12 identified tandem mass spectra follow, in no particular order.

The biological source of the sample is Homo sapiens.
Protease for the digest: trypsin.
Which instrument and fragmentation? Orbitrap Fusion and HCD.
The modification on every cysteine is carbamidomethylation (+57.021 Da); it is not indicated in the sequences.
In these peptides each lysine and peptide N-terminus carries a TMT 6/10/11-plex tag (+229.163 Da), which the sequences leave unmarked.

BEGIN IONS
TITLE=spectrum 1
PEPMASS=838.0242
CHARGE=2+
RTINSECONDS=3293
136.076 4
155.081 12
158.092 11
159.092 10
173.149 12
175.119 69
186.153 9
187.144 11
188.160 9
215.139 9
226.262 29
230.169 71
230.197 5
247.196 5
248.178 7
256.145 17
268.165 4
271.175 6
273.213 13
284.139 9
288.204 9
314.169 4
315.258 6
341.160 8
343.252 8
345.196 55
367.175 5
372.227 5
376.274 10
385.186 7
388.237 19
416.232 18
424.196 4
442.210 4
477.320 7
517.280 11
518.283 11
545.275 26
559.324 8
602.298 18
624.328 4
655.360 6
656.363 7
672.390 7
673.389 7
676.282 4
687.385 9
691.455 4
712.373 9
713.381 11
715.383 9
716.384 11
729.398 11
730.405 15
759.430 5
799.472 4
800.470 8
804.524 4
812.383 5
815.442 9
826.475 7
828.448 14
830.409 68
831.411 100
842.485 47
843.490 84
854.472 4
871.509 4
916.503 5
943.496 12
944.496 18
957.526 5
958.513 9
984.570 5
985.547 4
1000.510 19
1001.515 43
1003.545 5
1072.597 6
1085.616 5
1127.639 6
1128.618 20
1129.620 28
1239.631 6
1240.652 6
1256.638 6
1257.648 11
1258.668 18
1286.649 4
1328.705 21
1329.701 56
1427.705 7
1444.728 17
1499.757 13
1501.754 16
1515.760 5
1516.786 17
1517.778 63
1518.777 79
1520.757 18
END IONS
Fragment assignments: 230.169 (intact tag), 315.258 (a1+), 343.252 (b1+), 376.274 (y1+), 477.320 (y2+), 559.324 (b3+), 691.455 (y4+), 800.470 (b5+), 804.524 (y5+), 854.472 (b6-NH3+), 871.509 (b6+), 984.570 (b7+), 1085.616 (b8+)
Best candidate: LSEIQALTLTK
How sure: strong
Alternative assignments: none
Modifications: only the fixed ones
Explained intensity: 9%
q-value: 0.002
Species: Homo sapiens
Neutral mass: 1674.034 Da
Residues the ladder does not order: S2-E3, I4-Q5

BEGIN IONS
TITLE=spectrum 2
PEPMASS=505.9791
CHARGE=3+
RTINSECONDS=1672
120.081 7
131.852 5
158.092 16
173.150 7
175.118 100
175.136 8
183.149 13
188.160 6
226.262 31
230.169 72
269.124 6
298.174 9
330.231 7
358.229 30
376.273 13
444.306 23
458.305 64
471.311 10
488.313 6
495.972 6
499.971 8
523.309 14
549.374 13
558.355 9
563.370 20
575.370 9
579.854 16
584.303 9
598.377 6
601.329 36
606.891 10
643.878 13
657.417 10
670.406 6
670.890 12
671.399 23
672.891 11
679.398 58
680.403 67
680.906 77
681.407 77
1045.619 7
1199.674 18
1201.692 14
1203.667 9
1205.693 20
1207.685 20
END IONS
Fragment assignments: 158.092 (y1-NH3+), 175.118 (y1+), 230.169 (intact tag), 298.174 (internal PLS), 330.231 (a1+), 358.229 (b1+), 458.305 (b4++), 471.311 (b2+), 499.971 (precursor-H2O+++), 523.309 (y7++), 563.370 (b6++), 579.854 (y8++), 584.303 (y5-NH3+), 598.377 (b7-NH3++), 601.329 (y5+), 606.891 (b7++), 671.399 (b8++), 1045.619 (y7+)
Best candidate: QLSKPLSER
How sure: very strong
Alternative assignments: none
Modifications: only the fixed ones
Explained intensity: 44%
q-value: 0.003
Species: Homo sapiens
Neutral mass: 1514.915 Da
Residues the ladder does not order: S3-K4, P5-L6

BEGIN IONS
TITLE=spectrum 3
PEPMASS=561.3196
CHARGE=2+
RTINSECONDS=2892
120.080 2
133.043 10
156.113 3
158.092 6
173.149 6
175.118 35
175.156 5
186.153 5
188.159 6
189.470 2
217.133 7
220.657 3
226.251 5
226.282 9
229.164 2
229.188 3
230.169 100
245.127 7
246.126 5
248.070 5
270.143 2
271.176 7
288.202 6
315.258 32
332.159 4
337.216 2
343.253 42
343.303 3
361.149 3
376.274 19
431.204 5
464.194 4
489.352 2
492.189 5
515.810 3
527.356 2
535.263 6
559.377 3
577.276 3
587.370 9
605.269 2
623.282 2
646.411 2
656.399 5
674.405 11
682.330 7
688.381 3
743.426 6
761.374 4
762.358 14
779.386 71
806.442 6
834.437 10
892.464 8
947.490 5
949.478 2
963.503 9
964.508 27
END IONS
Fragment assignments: 120.080 (imm. F), 133.043 (imm. C(cam)), 158.092 (y1-NH3+), 175.118 (y1+), 217.133 (internal PF-CO), 230.169 (intact tag), 245.127 (internal PF), 248.070 (internal SC), 271.176 (y2-NH3+), 288.202 (y2+), 315.258 (a1+), 332.159 (internal PFS), 343.253 (b1+), 431.204 (y3-NH3+), 492.189 (internal PFSC), 535.263 (y4+), 559.377 (a3+), 587.370 (b3+), 605.269 (internal PFSCL), 646.411 (a4+), 656.399 (b4-H2O+), 674.405 (b4+), 682.330 (y5+), 761.374 (y6-H2O+), 762.358 (y6-NH3+), 779.386 (y6+), 806.442 (a5+), 834.437 (b5+)
Best candidate: LPFSCLR
How sure: very strong
Alternative assignments: none
Modifications: only the fixed ones
Explained intensity: 73%
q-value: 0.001
Species: Homo sapiens
Neutral mass: 1120.625 Da
Residues the ladder does not order: none

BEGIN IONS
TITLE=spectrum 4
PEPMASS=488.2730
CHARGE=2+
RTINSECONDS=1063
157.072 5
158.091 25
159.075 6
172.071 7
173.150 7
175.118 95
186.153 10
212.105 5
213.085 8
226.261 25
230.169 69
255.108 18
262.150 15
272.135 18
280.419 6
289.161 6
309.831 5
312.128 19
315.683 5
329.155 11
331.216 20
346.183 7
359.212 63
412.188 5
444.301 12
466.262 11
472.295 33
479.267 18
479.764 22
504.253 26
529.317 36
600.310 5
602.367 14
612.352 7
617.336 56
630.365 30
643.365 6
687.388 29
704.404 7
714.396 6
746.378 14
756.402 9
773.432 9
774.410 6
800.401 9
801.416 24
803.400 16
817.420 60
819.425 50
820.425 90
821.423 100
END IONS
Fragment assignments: 158.091 (y1-NH3+), 159.075 (internal GT), 172.071 (internal GN), 175.118 (y1+), 230.169 (intact tag), 272.135 (y2-NH3+), 289.161 (y2+), 329.155 (y3-NH3+), 331.216 (a1+), 346.183 (y3+), 359.212 (b1+), 444.301 (a2+), 472.295 (b2+), 479.267 (precursor-H2O++), 479.764 (precursor-NH3++), 504.253 (y5+), 529.317 (b3+), 600.310 (y6-NH3+), 602.367 (a4+), 612.352 (b4-H2O+), 617.336 (y6+), 630.365 (b4+), 687.388 (b5+)
Best candidate: ELGTGNR
How sure: very strong
Alternative assignments: none
Modifications: only the fixed ones
Explained intensity: 53%
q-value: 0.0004
Species: Homo sapiens
Neutral mass: 974.531 Da
Residues the ladder does not order: none

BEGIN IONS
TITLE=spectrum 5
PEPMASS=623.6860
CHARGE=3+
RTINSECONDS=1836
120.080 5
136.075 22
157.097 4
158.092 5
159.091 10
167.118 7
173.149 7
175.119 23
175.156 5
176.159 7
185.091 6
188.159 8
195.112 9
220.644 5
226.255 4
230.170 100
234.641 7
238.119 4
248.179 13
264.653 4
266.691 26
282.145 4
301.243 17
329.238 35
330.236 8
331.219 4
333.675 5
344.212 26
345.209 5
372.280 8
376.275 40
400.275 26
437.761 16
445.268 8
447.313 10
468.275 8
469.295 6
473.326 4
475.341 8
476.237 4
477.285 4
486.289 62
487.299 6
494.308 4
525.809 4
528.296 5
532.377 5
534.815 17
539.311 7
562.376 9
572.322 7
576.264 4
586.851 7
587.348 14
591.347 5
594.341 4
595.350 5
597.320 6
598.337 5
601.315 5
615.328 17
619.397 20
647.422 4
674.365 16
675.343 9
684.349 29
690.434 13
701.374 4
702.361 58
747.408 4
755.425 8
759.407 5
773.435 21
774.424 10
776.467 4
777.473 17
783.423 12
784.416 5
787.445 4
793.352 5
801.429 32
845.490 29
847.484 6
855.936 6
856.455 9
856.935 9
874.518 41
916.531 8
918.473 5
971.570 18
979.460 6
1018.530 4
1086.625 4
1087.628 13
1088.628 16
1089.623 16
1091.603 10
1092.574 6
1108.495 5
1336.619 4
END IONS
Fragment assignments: 230.170 (intact tag), 282.145 (internal PPS), 344.212 (b1+), 376.275 (y1+), 437.761 (y7++), 475.341 (y2+), 477.285 (y8-H2O++), 486.289 (y8++), 525.809 (y9-H2O++), 528.296 (b3+), 534.815 (y9++), 562.376 (y3+), 597.320 (b4-H2O+), 615.328 (b4+), 619.397 (y4+), 674.365 (a5+), 684.349 (b5-H2O+), 690.434 (y5+), 702.361 (b5+), 773.435 (a6+), 783.423 (b6-H2O+), 801.429 (b6+), 874.518 (y7+), 971.570 (y8+)
Best candidate: NPSSSVPPPSAGSVK
How sure: very strong
Alternative assignments: none
Modifications: only the fixed ones
Explained intensity: 47%
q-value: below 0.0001
Species: Homo sapiens
Neutral mass: 1868.036 Da
Residues the ladder does not order: P2-S3, P9-S10

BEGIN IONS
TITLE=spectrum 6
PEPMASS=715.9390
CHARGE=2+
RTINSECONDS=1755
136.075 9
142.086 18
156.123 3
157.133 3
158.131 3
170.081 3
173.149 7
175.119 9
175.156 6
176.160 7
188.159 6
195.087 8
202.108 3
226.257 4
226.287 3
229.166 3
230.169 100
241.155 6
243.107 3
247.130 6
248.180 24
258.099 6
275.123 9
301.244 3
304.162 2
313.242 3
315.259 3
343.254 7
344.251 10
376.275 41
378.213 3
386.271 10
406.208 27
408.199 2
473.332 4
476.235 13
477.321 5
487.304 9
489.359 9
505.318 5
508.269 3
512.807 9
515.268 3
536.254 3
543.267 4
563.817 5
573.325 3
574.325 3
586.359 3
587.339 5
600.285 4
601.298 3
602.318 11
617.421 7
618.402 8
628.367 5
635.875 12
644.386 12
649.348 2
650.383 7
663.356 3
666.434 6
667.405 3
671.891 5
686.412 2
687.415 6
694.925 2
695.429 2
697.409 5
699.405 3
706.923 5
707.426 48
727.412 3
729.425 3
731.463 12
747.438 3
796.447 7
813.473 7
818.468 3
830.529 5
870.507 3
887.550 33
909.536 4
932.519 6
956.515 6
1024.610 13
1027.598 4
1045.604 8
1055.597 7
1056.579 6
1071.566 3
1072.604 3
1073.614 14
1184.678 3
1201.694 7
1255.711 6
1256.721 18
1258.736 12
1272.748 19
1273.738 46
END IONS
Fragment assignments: 230.169 (intact tag), 376.275 (y1+), 386.271 (b1+), 487.304 (y2-H2O+), 505.318 (y2+), 618.402 (y3+), 666.434 (b4-H2O+), 667.405 (b4-NH3+), 706.923 (precursor-H2O++), 707.426 (precursor-NH3++), 729.425 (y4-H2O+), 747.438 (y4+), 796.447 (b5-NH3+), 813.473 (b5+), 818.468 (y5+), 909.536 (b6-NH3+), 932.519 (y6+), 1027.598 (y7-H2O+), 1045.604 (y7+), 1055.597 (b7+)
Best candidate: RINAEIEK
How sure: very strong
Alternative assignments: none
Modifications: only the fixed ones
Explained intensity: 33%
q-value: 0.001
Species: Homo sapiens
Neutral mass: 1429.863 Da
Residues the ladder does not order: none

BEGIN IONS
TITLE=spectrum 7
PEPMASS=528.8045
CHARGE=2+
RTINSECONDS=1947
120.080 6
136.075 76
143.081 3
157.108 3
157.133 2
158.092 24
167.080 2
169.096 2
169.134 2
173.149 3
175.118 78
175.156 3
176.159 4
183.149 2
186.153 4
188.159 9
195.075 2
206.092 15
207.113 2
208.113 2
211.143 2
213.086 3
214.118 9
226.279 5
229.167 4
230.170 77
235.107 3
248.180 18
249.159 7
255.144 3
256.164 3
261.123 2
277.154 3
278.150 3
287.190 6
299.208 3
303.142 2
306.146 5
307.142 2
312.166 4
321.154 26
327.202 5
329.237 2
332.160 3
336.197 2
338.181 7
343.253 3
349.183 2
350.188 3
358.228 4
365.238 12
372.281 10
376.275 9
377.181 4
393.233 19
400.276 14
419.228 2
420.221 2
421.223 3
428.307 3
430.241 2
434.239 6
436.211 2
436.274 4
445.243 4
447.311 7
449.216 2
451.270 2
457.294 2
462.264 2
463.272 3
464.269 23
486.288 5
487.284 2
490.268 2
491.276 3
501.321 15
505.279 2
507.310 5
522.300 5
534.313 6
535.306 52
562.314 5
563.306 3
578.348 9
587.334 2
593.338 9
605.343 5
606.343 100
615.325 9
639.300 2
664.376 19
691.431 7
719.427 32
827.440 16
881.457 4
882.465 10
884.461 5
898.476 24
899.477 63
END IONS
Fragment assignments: 136.075 (imm. Y), 143.081 (internal AA), 157.108 (y1-H2O+), 158.092 (y1-NH3+), 175.118 (y1+), 214.118 (internal AAA), 230.170 (intact tag), 249.159 (internal LY-CO), 256.164 (internal AAL), 277.154 (internal LY), 321.154 (y2-NH3+), 327.202 (internal AAAL), 338.181 (y2+), 365.238 (a1+), 393.233 (b1+), 419.228 (internal AALY), 434.239 (y3-NH3+), 436.274 (a2+), 451.270 (y3+), 464.269 (b2+), 505.279 (y4-NH3+), 507.310 (a3+), 522.300 (y4+), 535.306 (b3+), 578.348 (a4+), 593.338 (y5+), 606.343 (b4+), 664.376 (y6+), 691.431 (a5+), 719.427 (b5+)
Best candidate: YAAALYR
How sure: very strong
Alternative assignments: none
Modifications: only the fixed ones
Explained intensity: 62%
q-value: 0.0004
Species: Homo sapiens
Neutral mass: 1055.594 Da
Residues the ladder does not order: none

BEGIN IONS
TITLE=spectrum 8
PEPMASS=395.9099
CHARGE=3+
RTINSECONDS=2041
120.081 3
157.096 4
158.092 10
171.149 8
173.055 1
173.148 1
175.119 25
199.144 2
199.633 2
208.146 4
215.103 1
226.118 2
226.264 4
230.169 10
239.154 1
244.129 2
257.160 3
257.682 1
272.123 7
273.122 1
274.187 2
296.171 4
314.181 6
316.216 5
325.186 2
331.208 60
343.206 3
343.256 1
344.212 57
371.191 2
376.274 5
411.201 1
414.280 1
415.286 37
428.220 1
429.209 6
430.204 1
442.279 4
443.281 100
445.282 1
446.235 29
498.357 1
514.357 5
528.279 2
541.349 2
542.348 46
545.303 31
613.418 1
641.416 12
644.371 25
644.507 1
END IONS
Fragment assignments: 157.096 (internal GV), 158.092 (y1-NH3+), 171.149 (internal VV-CO), 173.055 (internal DG), 175.119 (y1+), 199.144 (internal VV), 215.103 (internal VD), 230.169 (intact tag), 257.160 (y2-NH3+), 272.123 (internal VDG), 274.187 (y2+), 314.181 (y3-NH3+), 316.216 (a1+), 331.208 (y3+), 344.212 (b1+), 371.191 (internal VVDG), 415.286 (a2+), 428.220 (y4-H2O+), 429.209 (y4-NH3+), 443.281 (b2+), 446.235 (y4+), 514.357 (a3+), 528.279 (y5-NH3+), 542.348 (b3+), 545.303 (y5+), 613.418 (a4+), 641.416 (b4+), 644.371 (y6+)
Best candidate: NVVVVDGVR
How sure: very strong
Alternative assignments: none
Modifications: only the fixed ones
Explained intensity: 91%
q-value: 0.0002
Species: Homo sapiens
Neutral mass: 1184.708 Da
Residues the ladder does not order: none

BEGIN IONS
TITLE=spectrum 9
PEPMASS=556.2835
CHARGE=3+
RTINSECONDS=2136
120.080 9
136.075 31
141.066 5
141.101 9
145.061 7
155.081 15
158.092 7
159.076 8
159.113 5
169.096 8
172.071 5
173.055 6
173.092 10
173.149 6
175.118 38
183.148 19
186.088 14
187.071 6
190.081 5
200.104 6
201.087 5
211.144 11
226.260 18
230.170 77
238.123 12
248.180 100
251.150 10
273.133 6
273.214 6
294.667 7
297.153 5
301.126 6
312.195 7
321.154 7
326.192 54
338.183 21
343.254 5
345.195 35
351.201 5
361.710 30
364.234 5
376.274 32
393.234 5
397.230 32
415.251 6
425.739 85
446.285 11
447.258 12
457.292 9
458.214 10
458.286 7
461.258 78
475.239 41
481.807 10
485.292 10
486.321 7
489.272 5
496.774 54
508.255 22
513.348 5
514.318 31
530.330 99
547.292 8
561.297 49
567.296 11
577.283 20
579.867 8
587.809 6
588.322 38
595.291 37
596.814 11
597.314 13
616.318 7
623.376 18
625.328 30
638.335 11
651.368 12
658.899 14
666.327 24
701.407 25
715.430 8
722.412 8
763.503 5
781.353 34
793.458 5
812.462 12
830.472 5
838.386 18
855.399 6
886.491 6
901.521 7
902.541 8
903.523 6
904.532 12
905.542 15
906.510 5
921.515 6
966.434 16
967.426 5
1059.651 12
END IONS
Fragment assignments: 136.075 (imm. Y), 158.092 (y1-NH3+), 175.118 (y1+), 230.170 (intact tag), 238.123 (y3++), 294.667 (y4++), 321.154 (y2-NH3+), 338.183 (y2+), 345.195 (b1+), 364.234 (internal LLH), 458.214 (y3-NH3+), 475.239 (y3+), 508.255 (b2+), 567.296 (a3+), 577.283 (b3-H2O+), 588.322 (y4+), 595.291 (b3+), 638.335 (a4+), 666.327 (b4+), 701.407 (y5+), 781.353 (b5+), 886.491 (y7+), 966.434 (b7+)
Best candidate: DYSADGQLLHYR
How sure: very strong
Alternative assignments: none
Modifications: only the fixed ones
Explained intensity: 30%
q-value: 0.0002
Species: Homo sapiens
Neutral mass: 1665.829 Da
Residues the ladder does not order: G6-Q7

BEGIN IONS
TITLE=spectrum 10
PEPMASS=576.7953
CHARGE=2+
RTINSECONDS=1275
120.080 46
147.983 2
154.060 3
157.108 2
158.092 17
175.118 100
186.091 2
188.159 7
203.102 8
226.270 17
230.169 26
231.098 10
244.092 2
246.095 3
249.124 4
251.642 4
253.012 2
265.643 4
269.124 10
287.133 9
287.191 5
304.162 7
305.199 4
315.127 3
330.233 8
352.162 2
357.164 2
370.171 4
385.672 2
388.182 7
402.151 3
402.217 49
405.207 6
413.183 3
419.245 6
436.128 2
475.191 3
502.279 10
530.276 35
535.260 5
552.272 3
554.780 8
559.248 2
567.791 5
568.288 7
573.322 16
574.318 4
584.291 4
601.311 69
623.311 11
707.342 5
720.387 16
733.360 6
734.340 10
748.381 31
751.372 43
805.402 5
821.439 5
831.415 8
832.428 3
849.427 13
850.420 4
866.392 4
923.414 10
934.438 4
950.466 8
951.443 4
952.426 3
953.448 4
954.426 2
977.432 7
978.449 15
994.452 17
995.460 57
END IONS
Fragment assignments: 120.080 (imm. F), 157.108 (y1-H2O+), 158.092 (y1-NH3+), 175.118 (y1+), 203.102 (internal TE-CO), 230.169 (intact tag), 231.098 (internal TE), 244.092 (internal DQ), 249.124 (internal FT), 287.133 (y2-NH3+), 287.191 (b1+), 304.162 (y2+), 315.127 (internal DQA), 388.182 (y3-NH3+), 402.217 (b2+), 405.207 (y3+), 502.279 (a3+), 530.276 (b3+), 552.272 (y4+), 567.791 (precursor-H2O++), 573.322 (a4+), 584.291 (b4-NH3+), 601.311 (b4+), 623.311 (y5+), 720.387 (a5+), 733.360 (y6-H2O+), 734.340 (y6-NH3+), 748.381 (b5+), 751.372 (y6+), 831.415 (b6-H2O+), 849.427 (b6+), 866.392 (y7+)
Best candidate: GDQAFTER
How sure: very strong
Alternative assignments: none
Modifications: only the fixed ones
Explained intensity: 68%
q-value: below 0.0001
Neutral mass: 1151.576 Da
Residues the ladder does not order: none

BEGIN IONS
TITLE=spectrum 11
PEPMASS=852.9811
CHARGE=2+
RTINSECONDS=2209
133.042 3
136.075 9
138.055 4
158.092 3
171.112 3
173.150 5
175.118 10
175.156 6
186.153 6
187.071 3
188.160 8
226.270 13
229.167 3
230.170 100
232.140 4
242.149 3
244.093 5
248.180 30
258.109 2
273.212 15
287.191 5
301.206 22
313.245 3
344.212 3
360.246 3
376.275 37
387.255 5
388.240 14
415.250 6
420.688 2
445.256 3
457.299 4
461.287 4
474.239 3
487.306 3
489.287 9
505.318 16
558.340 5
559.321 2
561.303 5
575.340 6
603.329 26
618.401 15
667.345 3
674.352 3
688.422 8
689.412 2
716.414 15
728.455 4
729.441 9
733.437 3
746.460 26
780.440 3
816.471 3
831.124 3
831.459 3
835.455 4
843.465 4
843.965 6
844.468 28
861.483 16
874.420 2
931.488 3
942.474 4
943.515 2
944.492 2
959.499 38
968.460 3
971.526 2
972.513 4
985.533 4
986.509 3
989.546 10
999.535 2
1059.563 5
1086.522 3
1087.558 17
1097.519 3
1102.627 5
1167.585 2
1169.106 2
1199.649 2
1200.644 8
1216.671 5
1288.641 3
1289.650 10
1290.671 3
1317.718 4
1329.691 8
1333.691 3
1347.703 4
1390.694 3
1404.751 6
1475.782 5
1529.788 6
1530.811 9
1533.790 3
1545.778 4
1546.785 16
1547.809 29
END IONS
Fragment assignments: 230.170 (intact tag), 242.149 (internal LQ), 244.093 (internal QD), 273.212 (a1+), 301.206 (b1+), 360.246 (a2+), 376.275 (y1+), 388.240 (b2+), 461.287 (a3+), 487.306 (y2-H2O+), 489.287 (b3+), 505.318 (y2+), 603.329 (b4+), 618.401 (y3+), 688.422 (a5+), 716.414 (b5+), 728.455 (y4-H2O+), 729.441 (y4-NH3+), 746.460 (y4+), 816.471 (a6+), 844.468 (b6+), 861.483 (y5+), 942.474 (b7-NH3+), 959.499 (b7+), 971.526 (y6-H2O+), 972.513 (y6-NH3+), 989.546 (y6+), 1059.563 (a8+), 1087.558 (b8+), 1102.627 (y7+), 1199.649 (y8-NH3+), 1200.644 (b9+), 1216.671 (y8+), 1317.718 (y9+), 1329.691 (b10+), 1404.751 (y10+)
Best candidate: ASTNLQDQLEK
How sure: very strong
Alternative assignments: none
Modifications: only the fixed ones
Explained intensity: 60%
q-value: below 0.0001
Species: Homo sapiens
Neutral mass: 1703.948 Da
Residues the ladder does not order: none

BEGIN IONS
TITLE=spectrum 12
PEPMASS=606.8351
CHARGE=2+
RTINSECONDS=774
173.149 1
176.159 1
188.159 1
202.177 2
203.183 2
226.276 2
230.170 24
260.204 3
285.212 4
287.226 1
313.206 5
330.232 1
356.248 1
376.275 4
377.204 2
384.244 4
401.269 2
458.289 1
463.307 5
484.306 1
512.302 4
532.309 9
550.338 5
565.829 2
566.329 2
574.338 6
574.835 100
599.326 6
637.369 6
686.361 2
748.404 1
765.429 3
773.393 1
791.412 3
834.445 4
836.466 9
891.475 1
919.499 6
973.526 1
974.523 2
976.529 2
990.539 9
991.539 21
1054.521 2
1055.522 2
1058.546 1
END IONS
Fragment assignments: 230.170 (intact tag), 376.275 (y1+), 377.204 (b1+), 384.244 (b2-CH4SO+), 463.307 (y2+), 512.302 (b3-CH4SO+), 550.338 (y3+), 574.835 (precursor-CH4SO++), 637.369 (y4+), 686.361 (b5-CH4SO+), 748.404 (y5-NH3+), 765.429 (y5+), 773.393 (b6-CH4SO+), 836.466 (y6+)
Best candidate: M[+15.9949]AQSSSK
How sure: strong
Alternative assignments: none
Modifications: oxidation on M1
Explained intensity: 61%
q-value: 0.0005
Species: Homo sapiens
Neutral mass: 1211.656 Da
Residues the ladder does not order: none